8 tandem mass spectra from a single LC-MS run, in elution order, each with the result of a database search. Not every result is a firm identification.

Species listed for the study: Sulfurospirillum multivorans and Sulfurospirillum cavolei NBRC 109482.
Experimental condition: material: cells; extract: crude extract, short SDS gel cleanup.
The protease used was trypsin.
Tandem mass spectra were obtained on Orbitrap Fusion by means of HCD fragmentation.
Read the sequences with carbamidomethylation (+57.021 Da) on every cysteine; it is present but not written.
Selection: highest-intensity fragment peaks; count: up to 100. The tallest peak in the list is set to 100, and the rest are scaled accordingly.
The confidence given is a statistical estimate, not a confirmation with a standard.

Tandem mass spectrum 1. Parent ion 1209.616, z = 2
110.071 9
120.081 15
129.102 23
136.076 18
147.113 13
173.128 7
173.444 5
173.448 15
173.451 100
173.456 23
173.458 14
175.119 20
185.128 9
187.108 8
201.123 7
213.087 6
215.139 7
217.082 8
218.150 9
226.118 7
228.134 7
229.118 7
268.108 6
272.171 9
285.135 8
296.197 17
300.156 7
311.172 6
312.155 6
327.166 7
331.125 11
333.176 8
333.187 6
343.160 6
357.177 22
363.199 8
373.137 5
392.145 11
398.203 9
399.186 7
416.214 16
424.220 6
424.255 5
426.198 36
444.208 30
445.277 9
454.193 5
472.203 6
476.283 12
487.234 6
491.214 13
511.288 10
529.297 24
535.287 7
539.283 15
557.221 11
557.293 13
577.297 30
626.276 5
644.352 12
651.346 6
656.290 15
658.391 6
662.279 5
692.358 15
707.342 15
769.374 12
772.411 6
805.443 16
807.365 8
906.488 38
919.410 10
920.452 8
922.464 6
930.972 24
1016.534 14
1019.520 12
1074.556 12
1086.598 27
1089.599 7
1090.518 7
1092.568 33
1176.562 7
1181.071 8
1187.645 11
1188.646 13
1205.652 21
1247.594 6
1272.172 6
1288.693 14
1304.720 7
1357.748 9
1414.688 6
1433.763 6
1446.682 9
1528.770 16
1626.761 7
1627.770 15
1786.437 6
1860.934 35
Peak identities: 175.119 = y1; 363.199 = y3; 476.283 = y4; 692.358 = y6; 805.443 = y7; 906.488 = y8; 1092.568 = y9; 1205.652 = y10; 1304.720 = y11; 1433.763 = y12; 1860.934 = y16; 930.972 = y16(2+); 185.128 = b2; 357.177 = b4; 444.208 = b5; 557.293 = b6; 1074.556 = y9-H2O; 1187.645 = y10-H2O; 644.352 = y11-NH3(2+); 922.464 = y16-NH3(2+); 426.198 = b5-H2O; 539.283 = b6-H2O; 416.214 = a5; 529.297 = a6; 331.125 = int SNE; 373.137 = int NEE; 472.203 = int NEEV; 557.221 = int PSNEE; 656.290 = int PSNEEV; 1188.646 = y10-H2O+i
Plausible peptides:
1) IAGDSIPSNEEVLWTITDITSR isolated at M+1 (0.99)
Matched intensity: 40%
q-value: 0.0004
Organism: Sulfurospirillum multivorans
Measured neutral mass: 2417.217 Da (M+1 peak)

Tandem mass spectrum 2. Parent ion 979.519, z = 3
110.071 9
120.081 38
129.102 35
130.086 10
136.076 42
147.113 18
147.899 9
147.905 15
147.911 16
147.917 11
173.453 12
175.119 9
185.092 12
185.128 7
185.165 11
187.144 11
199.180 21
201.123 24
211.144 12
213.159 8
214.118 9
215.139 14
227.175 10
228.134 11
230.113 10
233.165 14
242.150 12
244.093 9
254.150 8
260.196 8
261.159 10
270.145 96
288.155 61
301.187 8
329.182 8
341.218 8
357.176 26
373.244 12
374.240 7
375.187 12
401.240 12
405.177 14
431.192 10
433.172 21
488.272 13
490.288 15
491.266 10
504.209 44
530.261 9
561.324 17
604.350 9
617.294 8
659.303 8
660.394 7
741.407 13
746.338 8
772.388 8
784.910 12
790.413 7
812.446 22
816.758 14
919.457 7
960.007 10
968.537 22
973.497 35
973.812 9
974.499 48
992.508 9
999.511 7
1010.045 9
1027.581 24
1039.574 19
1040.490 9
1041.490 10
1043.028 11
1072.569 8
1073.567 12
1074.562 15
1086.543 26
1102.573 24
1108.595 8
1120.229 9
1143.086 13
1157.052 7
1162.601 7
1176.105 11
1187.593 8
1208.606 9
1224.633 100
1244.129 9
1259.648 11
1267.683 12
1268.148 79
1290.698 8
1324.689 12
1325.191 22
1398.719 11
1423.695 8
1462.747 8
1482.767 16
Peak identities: 147.113 = y1; 490.288 = y4; 561.324 = y5; 660.394 = y6; 1162.601 = y10; 1290.698 = y11; 1462.747 = y13; 960.007 = y17(2+); 1102.573 = y20(2+); 1176.105 = y21(2+); 1224.633 = y22(2+); 1268.148 = y23(2+); 1324.689 = y24(2+); 288.155 = b3; 401.240 = b4; 488.272 = b5; 1259.648 = b12; 129.102 = y1-H2O; 130.086 = y1-NH3; 270.145 = b3-H2O; 999.511 = b10-H2O; 373.244 = a4; 973.497 = parent-NH3(3+); 431.192 = int PFGE; 530.261 = int PFGEV; 659.303 = int PFGEVE; 120.081 = immonium F; 1325.191 = y24(2+)+i
Plausible peptides:
1) SSLISPFGEVELTLGDKEEMLVATLEK isolated at M+1 (0.98)
Matched intensity: 42%
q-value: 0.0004
Organism: Sulfurospirillum multivorans
Measured neutral mass: 2935.535 Da (M+1 peak)

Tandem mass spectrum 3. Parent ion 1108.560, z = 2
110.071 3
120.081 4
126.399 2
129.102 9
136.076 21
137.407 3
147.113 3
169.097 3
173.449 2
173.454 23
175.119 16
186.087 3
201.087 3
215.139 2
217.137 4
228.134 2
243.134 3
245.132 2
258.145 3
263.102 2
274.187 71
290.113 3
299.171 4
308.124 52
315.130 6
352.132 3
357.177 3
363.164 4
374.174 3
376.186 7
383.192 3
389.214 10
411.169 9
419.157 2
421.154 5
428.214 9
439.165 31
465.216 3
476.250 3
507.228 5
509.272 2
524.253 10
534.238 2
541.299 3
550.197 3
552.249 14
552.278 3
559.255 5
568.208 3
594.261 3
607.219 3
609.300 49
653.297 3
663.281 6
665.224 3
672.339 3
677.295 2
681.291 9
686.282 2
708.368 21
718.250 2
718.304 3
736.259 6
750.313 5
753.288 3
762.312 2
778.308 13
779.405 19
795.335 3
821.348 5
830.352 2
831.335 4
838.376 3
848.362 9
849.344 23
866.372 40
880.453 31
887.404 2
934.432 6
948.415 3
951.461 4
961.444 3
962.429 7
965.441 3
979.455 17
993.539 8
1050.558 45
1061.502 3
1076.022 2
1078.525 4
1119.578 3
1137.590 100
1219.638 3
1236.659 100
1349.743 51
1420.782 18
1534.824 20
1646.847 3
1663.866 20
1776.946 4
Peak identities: 175.119 = y1; 274.187 = y2; 389.214 = y3; 552.278 = y4; 609.300 = y5; 708.368 = y6; 779.405 = y7; 880.453 = y8; 993.539 = y9; 1050.558 = y10; 1137.590 = y11; 1236.659 = y12; 1349.743 = y13; 1420.782 = y14; 1534.824 = y15; 1776.946 = y17; 308.124 = b3; 439.165 = b4; 552.249 = b5; 681.291 = b6; 795.335 = b7; 866.372 = b8; 979.455 = b9; 1078.525 = b10; 1119.578 = y11-H2O; 1219.638 = y12-NH3; 1646.847 = y16-NH3; 290.113 = b3-H2O; 421.154 = b4-H2O; 534.238 = b5-H2O; 663.281 = b6-H2O; 778.308 = b7-NH3; 848.362 = b8-H2O; 849.344 = b8-NH3; 961.444 = b9-H2O; 962.429 = b9-NH3; 1061.502 = b10-NH3; 411.169 = a4; 524.253 = a5; 653.297 = a6; 838.376 = a8; 951.461 = a9; 186.087 = int NA; 215.139 = int LT; 217.137 = int MI-CO; 228.134 = int AVG; 243.134 = int IE; 245.132 = int MI; 258.145 = int SGL; 299.171 = int NAI; 315.130 = int ENA; 352.132 = int GYM; 357.177 = int IEN; 374.174 = int MIE; 428.214 = int IENA; 465.216 = int GYMI; 136.076 = immonium Y
Plausible peptides:
1) SGYMIENAIVSGLTAVGYDVR isolated at M+1 (0.99)
Matched intensity: 83%
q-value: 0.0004
Organism: Sulfurospirillum multivorans
Measured neutral mass: 2215.105 Da (M+1 peak)

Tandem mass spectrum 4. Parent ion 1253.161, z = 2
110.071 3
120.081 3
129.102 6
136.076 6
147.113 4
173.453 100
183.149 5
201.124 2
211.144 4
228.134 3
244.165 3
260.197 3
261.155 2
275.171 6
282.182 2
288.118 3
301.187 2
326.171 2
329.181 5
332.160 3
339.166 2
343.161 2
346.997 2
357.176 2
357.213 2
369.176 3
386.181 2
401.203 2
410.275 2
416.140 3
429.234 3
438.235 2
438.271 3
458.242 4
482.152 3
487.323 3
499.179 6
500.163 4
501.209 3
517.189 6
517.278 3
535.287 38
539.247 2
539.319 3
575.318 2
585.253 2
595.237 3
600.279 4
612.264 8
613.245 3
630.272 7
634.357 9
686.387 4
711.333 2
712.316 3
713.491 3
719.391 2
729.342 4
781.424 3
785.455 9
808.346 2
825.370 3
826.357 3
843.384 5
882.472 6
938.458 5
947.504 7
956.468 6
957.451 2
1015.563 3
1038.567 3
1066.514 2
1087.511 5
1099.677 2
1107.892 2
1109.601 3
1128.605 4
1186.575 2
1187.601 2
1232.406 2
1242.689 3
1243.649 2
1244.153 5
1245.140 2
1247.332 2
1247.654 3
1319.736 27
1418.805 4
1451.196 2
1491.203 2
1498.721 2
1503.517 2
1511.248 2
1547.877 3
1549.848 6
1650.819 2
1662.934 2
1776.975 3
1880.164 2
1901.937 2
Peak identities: 147.113 = y1; 260.197 = y2; 487.323 = y4; 713.491 = y6; 1099.677 = y10; 386.181 = b3; 501.209 = b4; 600.279 = b5; 129.102 = y1-H2O; 110.071 = immonium H; 120.081 = immonium F
Plausible peptides:
1) FTHDVENLSSSVSAISDIINLIK isolated at M+3 (0.60)
Measured neutral mass: 2504.307 Da (M+3 peak)

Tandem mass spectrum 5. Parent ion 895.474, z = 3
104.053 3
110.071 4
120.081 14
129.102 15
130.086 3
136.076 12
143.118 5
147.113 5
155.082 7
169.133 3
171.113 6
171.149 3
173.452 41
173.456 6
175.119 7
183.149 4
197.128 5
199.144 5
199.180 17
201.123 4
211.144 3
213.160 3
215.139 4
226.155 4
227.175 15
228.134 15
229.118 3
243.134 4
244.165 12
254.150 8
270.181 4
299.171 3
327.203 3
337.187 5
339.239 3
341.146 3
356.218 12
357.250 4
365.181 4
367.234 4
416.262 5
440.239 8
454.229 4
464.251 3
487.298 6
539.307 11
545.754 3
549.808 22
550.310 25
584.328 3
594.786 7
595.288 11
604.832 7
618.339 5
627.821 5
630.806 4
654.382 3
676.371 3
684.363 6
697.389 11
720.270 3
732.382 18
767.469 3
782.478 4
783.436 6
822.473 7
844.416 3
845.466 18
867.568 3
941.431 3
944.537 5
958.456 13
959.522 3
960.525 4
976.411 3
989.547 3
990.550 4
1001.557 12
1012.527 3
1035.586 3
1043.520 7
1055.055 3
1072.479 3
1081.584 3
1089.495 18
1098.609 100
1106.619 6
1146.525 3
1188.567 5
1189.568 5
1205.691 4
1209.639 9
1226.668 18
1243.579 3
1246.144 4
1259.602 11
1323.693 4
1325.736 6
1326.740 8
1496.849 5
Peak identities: 175.119 = y1; 416.262 = y3; 487.298 = y4; 618.339 = y5; 732.382 = y6; 845.466 = y7; 944.537 = y8; 1001.557 = y9; 1098.609 = y10; 549.808 = y10(2+); 1226.668 = y11; 1325.736 = y12; 227.175 = b2; 356.218 = b3; 584.328 = b5; 844.416 = b7; 958.456 = b8; 1089.495 = b9; 1188.567 = b10; 1259.602 = b11; 1081.584 = y10-NH3; 1209.639 = y11-NH3; 941.431 = b8-NH3; 1072.479 = b9-NH3; 199.180 = a2; 143.118 = int VA-CO; 155.082 = int PG; 171.113 = int VA; 171.149 = int VV-CO; 199.144 = int VV; 201.123 = int ID-CO; 213.160 = int VI; 215.139 = int LE-CO; 228.134 = int VQ; 229.118 = int ID; 243.134 = int LE; 254.150 = int PGV; 270.181 = int VAV; 327.203 = int VVQ; 367.234 = int PGVI; 104.053 = immonium M; 550.310 = y10(2+)+i; 1189.568 = b10+i; 1326.740 = y12+i
Plausible peptides:
1) ILEIDMENMVAVVQPGVINMALQR isolated at M+1 (0.99)
Matched intensity: 59%
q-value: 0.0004
Measured neutral mass: 2683.400 Da (M+1 peak)

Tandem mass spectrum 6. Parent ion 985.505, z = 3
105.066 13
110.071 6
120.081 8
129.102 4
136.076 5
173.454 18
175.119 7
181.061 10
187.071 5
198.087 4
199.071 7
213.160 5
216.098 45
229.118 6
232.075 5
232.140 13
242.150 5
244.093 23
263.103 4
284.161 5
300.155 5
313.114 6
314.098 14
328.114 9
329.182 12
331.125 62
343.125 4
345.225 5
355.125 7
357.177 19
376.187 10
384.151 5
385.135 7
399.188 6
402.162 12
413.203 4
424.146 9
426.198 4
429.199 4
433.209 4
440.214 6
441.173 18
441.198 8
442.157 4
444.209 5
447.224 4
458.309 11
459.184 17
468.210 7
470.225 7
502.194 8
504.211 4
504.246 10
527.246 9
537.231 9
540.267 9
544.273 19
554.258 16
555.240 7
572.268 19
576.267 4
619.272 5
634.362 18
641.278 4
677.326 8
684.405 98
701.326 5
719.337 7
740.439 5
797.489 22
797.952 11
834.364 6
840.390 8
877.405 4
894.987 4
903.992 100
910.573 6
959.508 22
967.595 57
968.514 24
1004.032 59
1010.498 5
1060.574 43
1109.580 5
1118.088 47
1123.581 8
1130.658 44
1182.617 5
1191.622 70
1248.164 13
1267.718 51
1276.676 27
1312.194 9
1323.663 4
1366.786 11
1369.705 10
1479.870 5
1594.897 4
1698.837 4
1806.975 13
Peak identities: 175.119 = y1; 232.140 = y2; 345.225 = y3; 458.309 = y4; 684.405 = y6; 797.489 = y7; 910.573 = y8; 967.595 = y9; 1130.658 = y10; 1267.718 = y11; 634.362 = y11(2+); 1366.786 = y12; 1479.870 = y13; 740.439 = y13(2+); 1594.897 = y14; 797.952 = y14(2+); 1806.975 = y16; 903.992 = y16(2+); 968.514 = y17(2+); 1004.032 = y18(2+); 1060.574 = y19(2+); 1118.088 = y20(2+); 1191.622 = y21(2+); 1248.164 = y22(2+); 1276.676 = y23(2+); 1312.194 = y24(2+); 1369.705 = y25(2+); 216.098 = b2; 331.125 = b3; 402.162 = b4; 459.184 = b5; 572.268 = b6; 719.337 = b7; 834.364 = b8; 894.987 = y16-H2O(2+); 959.508 = y17-H2O(2+); 1109.580 = y20-NH3(2+); 1182.617 = y21-H2O(2+); 198.087 = b2-H2O; 199.071 = b2-NH3; 313.114 = b3-H2O; 314.098 = b3-NH3; 384.151 = b4-H2O; 385.135 = b4-NH3; 441.173 = b5-H2O; 442.157 = b5-NH3; 554.258 = b6-H2O; 555.240 = b6-NH3; 701.326 = b7-H2O; 544.273 = a6; 187.071 = int DA; 213.160 = int LV; 229.118 = int DL; 242.150 = int AGL; 244.093 = int QD; 263.103 = int FD; 300.155 = int DLA; 328.114 = int PDD; 357.177 = int DAGL; 376.187 = int LFD; 429.199 = int DLAE; 433.209 = int GLFD; 441.198 = int PDDL; 447.224 = int FDLA; 540.267 = int PDDLV; 677.326 = int PDDLVH; 110.071 = immonium H; 120.081 = immonium F; 136.076 = immonium Y
Plausible peptides:
1) SQDAGLFDLAEPDDLVHYGLIPELIGR isolated at M+1 (0.99)
Matched intensity: 86%
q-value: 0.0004
Organism: Sulfurospirillum multivorans
Measured neutral mass: 2953.493 Da (M+1 peak)

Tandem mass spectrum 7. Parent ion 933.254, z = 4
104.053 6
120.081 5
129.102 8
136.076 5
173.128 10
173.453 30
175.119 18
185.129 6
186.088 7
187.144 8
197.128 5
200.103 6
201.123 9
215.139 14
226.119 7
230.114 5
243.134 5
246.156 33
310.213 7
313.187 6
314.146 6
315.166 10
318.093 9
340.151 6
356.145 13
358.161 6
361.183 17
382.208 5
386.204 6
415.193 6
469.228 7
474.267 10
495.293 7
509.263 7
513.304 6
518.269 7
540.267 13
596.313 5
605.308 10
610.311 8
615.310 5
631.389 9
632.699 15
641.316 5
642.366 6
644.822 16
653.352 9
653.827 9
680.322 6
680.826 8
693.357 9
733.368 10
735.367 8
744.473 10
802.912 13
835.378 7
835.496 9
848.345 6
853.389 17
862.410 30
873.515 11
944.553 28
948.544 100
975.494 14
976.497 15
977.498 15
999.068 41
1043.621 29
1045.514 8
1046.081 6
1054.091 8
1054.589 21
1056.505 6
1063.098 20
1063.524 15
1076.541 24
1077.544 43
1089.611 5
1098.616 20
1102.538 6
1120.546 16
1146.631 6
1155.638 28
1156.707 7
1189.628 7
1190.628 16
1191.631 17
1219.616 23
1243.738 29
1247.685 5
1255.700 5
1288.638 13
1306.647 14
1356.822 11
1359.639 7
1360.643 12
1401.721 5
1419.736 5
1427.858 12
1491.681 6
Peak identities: 175.119 = y1; 631.389 = y5; 744.473 = y6; 873.515 = y7; 944.553 = y8; 1043.621 = y9; 1156.707 = y10; 1243.738 = y11; 1356.822 = y12; 1427.858 = y13; 835.496 = y15(2+); 948.544 = y17(2+); 632.699 = y17(3+); 999.068 = y18(2+); 1063.098 = y19(2+); 1098.616 = y20(2+); 1155.638 = y21(2+); 1255.700 = y23(2+); 243.134 = b2; 358.161 = b3; 693.357 = b6; 853.389 = b7; 1063.524 = b9; 1120.546 = b10; 1219.616 = b11; 610.311 = b11(2+); 1306.647 = b12; 653.827 = b12(2+); 1419.736 = b13; 802.912 = b15(2+); 513.304 = y9-H2O(2+); 1054.091 = y19-H2O(2+); 1054.589 = y19-NH3(2+); 1089.611 = y20-H2O(2+); 1146.631 = y21-H2O(2+); 340.151 = b3-H2O; 835.378 = b7-H2O; 1045.514 = b9-H2O; 1102.538 = b10-H2O; 1288.638 = b12-H2O; 644.822 = b12-H2O(2+); 1401.721 = b13-H2O; 215.139 = a2; 173.128 = int SI-CO; 185.129 = int IA; 186.088 = int NA; 200.103 = int AQ; 201.123 = int SI; 230.114 = int QT; 314.146 = int NAQ; 315.166 = int SIN; 356.145 = int PEE; 386.204 = int SINA; 415.193 = int NAQT; 469.228 = int PEEI; 540.267 = int PEEIA; 653.352 = int PEEIAI
Plausible peptides:
1) ELDVVHCPIGVSINAQTPEEIAISIVAELTQVKR isolated at M+1 (0.99)
Matched intensity: 62%
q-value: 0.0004
Organism: Sulfurospirillum multivorans
Measured neutral mass: 3728.987 Da (M+1 peak)

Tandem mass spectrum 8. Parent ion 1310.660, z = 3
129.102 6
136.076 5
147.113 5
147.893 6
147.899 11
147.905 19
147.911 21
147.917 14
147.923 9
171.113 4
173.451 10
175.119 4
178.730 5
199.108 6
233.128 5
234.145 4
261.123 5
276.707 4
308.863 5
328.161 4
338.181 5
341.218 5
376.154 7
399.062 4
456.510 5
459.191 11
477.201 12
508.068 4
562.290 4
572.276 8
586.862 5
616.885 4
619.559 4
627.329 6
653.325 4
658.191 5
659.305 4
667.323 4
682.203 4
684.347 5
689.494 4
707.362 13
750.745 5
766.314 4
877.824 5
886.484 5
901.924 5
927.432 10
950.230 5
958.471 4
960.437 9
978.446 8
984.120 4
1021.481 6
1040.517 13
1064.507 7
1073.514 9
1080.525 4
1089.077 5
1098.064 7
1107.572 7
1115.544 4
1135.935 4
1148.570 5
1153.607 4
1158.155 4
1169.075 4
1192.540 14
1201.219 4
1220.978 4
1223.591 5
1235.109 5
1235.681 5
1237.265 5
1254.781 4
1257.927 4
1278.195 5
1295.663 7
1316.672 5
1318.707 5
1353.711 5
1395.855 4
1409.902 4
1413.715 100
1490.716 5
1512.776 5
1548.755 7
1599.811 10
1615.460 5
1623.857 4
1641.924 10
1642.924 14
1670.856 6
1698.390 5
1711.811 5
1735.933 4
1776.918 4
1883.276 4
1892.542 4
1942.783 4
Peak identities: 175.119 = y1; 338.181 = y2; 627.329 = y5; 684.347 = y6; 927.432 = y8; 1040.517 = y9; 1153.607 = y10; 1316.672 = y11; 1413.715 = y12; 707.362 = y12(2+); 1512.776 = y13; 1599.811 = y14; 1670.856 = y15; 1021.481 = b8; 1192.540 = b10; 958.471 = b17(2+); 1073.514 = b19(2+); 667.323 = y6-NH3; 1064.507 = b19-H2O(2+); 328.161 = int VNN; 341.218 = int IIN; 136.076 = immonium Y
Plausible peptides:
1) GKEPEWFFGNPTVVNNVETIASVPYIINEGFAAYR isolated at M+1 (0.90)
Matched intensity: 34%
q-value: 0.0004
Organism: Sulfurospirillum multivorans
Measured neutral mass: 3928.958 Da (M+1 peak)